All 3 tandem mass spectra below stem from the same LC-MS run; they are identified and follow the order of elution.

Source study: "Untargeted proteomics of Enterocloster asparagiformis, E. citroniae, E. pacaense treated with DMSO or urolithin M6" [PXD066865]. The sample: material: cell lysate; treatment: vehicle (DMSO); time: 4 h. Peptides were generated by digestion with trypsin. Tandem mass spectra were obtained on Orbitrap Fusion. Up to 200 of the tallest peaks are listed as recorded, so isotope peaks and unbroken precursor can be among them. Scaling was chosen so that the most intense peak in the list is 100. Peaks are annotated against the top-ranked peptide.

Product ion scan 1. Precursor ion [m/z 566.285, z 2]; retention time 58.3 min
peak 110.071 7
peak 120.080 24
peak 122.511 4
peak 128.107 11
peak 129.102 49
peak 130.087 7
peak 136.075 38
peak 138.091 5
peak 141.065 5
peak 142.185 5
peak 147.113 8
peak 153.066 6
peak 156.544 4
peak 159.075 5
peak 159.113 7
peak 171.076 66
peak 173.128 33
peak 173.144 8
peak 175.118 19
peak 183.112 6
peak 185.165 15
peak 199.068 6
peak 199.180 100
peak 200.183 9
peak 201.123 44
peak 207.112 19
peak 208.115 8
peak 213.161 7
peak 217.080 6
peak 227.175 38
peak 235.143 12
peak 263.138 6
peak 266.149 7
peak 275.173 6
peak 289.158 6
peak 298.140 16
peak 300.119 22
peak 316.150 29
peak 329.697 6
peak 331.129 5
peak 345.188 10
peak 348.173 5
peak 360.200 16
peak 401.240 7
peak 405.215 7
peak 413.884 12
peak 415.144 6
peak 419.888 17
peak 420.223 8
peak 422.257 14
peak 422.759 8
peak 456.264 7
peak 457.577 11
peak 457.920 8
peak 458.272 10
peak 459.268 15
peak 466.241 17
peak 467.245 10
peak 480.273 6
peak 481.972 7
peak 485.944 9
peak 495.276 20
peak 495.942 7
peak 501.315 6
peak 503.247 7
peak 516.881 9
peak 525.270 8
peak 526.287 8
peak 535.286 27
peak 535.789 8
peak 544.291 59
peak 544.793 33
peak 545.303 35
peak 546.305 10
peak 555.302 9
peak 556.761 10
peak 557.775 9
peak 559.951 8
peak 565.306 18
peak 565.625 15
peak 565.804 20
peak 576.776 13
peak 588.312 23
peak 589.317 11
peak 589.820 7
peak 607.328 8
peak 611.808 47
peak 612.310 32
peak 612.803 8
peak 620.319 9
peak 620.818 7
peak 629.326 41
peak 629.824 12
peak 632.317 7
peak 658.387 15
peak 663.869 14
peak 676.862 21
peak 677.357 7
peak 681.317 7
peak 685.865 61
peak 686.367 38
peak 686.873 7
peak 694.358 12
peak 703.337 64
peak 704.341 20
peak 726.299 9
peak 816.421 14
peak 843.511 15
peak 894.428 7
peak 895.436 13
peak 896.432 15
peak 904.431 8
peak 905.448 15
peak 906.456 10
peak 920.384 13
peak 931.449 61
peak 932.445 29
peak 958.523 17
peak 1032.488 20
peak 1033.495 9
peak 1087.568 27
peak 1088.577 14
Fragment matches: 175.118 is y1, 289.158 is y2, 360.200 is y3, 459.268 is y4, 588.312 is y5, 703.337 is y6, 816.421 is y7, 931.449 is y8, 1032.488 is y9, 201.123 is b2, 316.150 is b3, 183.112 is b2-H2O, 298.140 is b3-H2O, 173.128 is a2, 557.775 is prec-NH3++, 589.317 is y5 isotope, 704.341 is y6 isotope, 932.445 is y8 isotope, 1033.495 is y9 isotope
Top hit: VTDIDEVANR
Reliability: confident
Precursor neutral mass: 1130.555 Da; Stretches of unproven order: none

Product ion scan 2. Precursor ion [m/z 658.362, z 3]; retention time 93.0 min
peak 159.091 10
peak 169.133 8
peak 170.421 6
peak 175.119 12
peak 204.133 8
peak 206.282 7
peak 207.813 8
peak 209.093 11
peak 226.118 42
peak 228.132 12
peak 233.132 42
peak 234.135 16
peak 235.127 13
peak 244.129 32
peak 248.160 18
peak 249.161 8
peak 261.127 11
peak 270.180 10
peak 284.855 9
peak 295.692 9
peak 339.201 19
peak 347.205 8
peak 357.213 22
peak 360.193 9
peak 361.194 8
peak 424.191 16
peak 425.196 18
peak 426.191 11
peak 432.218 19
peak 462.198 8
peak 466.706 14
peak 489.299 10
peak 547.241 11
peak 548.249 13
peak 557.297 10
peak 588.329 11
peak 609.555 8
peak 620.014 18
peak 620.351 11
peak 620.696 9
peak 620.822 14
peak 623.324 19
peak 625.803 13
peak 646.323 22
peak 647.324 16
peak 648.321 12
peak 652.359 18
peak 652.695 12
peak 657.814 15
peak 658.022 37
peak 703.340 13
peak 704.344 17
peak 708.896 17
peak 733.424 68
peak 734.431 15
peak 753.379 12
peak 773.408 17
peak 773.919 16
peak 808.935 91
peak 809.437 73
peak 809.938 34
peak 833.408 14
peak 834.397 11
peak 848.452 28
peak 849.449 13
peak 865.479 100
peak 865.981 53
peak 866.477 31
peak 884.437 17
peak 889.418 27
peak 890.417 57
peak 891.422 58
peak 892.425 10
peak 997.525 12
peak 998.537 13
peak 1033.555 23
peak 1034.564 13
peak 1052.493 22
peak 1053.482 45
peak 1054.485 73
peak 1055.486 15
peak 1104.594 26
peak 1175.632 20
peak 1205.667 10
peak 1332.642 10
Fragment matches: 248.160 is y2, 489.299 is y4, 733.424 is y6, 848.452 is y7, 1033.555 is y9, 1104.594 is y10, 1175.632 is y11, 588.329 is y11++, 652.359 is y12++, 708.896 is y13++, 773.408 is y14++, 808.935 is y15++, 865.479 is y16++, 244.129 is b2, 357.213 is b3, 557.297 is b5, 997.525 is b10, 620.822 is b12++, 226.118 is b2-H2O, 339.201 is b3-H2O, 249.161 is y2 isotope, 734.431 is y6 isotope, 809.437 is y15++ isotope, 809.938 is y15++ 2nd isotope, 849.449 is y7 isotope, 865.981 is y16++ isotope, 866.477 is y16++ 2nd isotope, 998.537 is b10 isotope, 1034.564 is y9 isotope
Top hit: DKLAELQAAGKDPFQITK
Reliability: confident
Precursor neutral mass: 1972.064 Da; Stretches of unproven order: D1-K2, P13-F14, Q15-I16, T17-K18

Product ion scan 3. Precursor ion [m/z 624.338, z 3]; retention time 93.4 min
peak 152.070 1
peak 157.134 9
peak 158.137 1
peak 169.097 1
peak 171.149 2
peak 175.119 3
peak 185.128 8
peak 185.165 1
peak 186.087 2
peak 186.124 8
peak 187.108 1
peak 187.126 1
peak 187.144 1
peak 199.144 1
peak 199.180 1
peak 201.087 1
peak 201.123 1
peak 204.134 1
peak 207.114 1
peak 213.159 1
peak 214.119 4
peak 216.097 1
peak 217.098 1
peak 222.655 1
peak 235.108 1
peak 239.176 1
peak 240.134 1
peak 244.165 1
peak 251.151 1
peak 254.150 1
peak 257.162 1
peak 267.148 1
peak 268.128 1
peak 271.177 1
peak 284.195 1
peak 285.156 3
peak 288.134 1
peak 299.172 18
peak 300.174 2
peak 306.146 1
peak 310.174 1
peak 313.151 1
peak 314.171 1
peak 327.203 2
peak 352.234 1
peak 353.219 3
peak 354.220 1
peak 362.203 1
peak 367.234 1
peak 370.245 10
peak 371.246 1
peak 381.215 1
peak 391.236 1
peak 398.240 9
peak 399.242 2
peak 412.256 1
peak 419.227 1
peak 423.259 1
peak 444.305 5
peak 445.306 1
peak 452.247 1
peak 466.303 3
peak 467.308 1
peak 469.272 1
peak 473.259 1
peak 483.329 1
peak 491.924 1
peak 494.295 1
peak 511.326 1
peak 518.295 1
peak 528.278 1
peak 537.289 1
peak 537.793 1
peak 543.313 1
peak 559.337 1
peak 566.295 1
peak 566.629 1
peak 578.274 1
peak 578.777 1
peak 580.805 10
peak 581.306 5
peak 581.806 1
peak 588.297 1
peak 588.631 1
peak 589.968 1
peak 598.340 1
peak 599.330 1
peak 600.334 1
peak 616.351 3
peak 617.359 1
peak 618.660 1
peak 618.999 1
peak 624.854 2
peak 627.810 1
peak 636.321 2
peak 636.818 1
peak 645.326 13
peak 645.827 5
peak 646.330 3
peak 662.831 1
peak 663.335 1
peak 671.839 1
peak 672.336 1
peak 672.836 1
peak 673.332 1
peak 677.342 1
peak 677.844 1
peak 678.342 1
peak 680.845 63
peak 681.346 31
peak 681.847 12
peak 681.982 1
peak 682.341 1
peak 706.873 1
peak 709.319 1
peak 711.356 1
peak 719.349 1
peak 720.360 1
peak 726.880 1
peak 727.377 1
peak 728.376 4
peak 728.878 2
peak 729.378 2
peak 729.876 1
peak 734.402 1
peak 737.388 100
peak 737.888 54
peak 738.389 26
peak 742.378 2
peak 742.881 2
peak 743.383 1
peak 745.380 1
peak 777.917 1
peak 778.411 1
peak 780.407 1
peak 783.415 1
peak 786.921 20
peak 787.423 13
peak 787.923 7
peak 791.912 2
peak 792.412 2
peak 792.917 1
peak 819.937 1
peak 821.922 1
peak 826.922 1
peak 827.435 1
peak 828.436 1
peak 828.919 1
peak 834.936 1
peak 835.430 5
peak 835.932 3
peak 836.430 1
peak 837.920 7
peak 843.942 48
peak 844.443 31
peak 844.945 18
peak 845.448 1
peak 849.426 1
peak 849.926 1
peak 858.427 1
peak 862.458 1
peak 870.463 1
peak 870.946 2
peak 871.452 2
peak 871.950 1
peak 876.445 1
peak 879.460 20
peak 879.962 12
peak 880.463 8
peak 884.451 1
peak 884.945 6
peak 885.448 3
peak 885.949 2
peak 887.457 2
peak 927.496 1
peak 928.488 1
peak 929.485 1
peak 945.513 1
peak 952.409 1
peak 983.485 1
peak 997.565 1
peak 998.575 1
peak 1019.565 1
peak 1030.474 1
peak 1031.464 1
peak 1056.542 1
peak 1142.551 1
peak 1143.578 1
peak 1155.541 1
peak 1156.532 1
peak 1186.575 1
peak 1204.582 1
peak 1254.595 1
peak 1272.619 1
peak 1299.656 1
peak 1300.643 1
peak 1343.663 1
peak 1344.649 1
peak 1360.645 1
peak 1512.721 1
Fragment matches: 175.119 is y1, 444.305 is y3, 222.655 is y3++, 559.337 is y4, 616.351 is y5, 945.513 is y8, 473.259 is y8++, 537.289 is y9++, 580.805 is y10++, 645.326 is y11++, 680.845 is y12++, 737.388 is y13++, 786.921 is y14++, 843.942 is y15++, 879.460 is y16++, 185.128 is b2, 299.172 is b3, 398.240 is b4, 511.326 is b5, 598.340 is y5-H2O, 599.330 is y5-NH3, 728.376 is y6-NH3, 827.435 is y7-NH3, 927.496 is y8-H2O, 928.488 is y8-NH3, 1056.542 is y9-NH3, 528.278 is y9-H2O++, 1143.578 is y10-NH3, 1272.619 is y11-NH3, 636.321 is y11-H2O++, 1343.663 is y12-NH3, 671.839 is y12-H2O++, 672.336 is y12-NH3++, 777.917 is y14-H2O++, 834.936 is y15-H2O++, 835.430 is y15-NH3++, 870.463 is y16-H2O++, 870.946 is y16-NH3++, 381.215 is b4-NH3, 494.295 is b5-NH3, 157.134 is a2, 271.177 is a3, 370.245 is a4, 483.329 is a5, 618.660 is prec-NH3+++, 185.165 is VI-CO internal, 186.087 is AN internal, 186.124 is NV-CO internal, 201.087 is AE internal, 201.123 is TV internal, 213.159 is VI internal, 214.119 is NV internal, 216.097 is SQ internal, 284.195 is VIA internal, 285.156 is ANV internal, 314.171 is IAE internal, 327.203 is NVI internal, 158.137 is a2 isotope, 187.126 is NV-CO internal isotope, 300.174 is b3 isotope, 371.246 is a4 isotope, 399.242 is b4 isotope, 445.306 is y3 isotope, 537.793 is y9++ isotope, 581.306 is y10++ isotope, 581.806 is y10++ 2nd isotope, 600.334 is y5-NH3 isotope, 617.359 is y5 isotope, 618.999 is prec-NH3+++ isotope, 636.818 is y11-H2O++ isotope, 645.827 is y11++ isotope, 646.330 is y11++ 2nd isotope, 672.836 is y12-NH3++ isotope, 673.332 is y12-NH3++ 2nd isotope, 681.346 is y12++ isotope, 681.847 is y12++ 2nd isotope, 729.378 is y6-NH3 isotope, 737.888 is y13++ isotope, 738.389 is y13++ 2nd isotope, 787.423 is y14++ isotope, 787.923 is y14++ 2nd isotope, 828.436 is y7-NH3 isotope, 835.932 is y15-NH3++ isotope, 836.430 is y15-NH3++ 2nd isotope, 844.443 is y15++ isotope, 844.945 is y15++ 2nd isotope, 845.448 is y15++ 3rd isotope, 871.452 is y16-NH3++ isotope, 871.950 is y16-NH3++ 2nd isotope, 879.962 is y16++ isotope, 880.463 is y16++ 2nd isotope, 929.485 is y8-NH3 isotope
Top hit: LANVIAESQTVEGDLRR
Reliability: confident
Precursor neutral mass: 1869.992 Da; Stretches of unproven order: T10-E12, L15-R16